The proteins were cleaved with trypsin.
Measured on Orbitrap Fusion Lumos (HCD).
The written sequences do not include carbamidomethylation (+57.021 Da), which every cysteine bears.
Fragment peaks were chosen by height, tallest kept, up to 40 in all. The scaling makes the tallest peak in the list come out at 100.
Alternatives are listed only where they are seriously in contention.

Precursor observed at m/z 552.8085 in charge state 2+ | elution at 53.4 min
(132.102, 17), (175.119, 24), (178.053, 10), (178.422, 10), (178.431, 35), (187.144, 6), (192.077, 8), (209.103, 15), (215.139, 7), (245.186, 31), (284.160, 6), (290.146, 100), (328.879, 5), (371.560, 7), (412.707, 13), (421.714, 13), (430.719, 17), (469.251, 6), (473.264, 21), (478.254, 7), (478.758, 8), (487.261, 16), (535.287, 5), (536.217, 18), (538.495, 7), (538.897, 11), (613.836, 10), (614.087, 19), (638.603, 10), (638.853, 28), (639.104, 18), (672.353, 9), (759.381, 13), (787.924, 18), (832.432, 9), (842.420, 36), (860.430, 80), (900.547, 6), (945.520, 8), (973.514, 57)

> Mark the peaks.
* 132.102 = y1+ +I
* 245.186 = y2+ +L
* 900.547 = y8+
* 672.353 = b6+
* 759.381 = b7+ +S
* 860.430 = b8+ +T
* 430.719 = b8++
* 973.514 = b9+ +L
* 487.261 = b9++
* 842.420 = b8-H2O+
* 421.714 = b8-H2O++
* 478.254 = b9-H2O++
* 832.432 = a8+
* 945.520 = a9+
* 187.144 = internal TL-CO
* 215.139 = internal TL
* 478.758 = b9-H2O++ M+1

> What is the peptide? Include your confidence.
GM(ox)TRPLSTLI
Certainty: 99%
Alternatives: none close

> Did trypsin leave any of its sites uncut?
No missed cleavages.

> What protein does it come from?
Apolipoprotein B-100 (APOB, P04114), residues 230 to 239.

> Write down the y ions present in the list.
y1, y2 and y8.

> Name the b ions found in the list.
b6, b7, b8 and b9.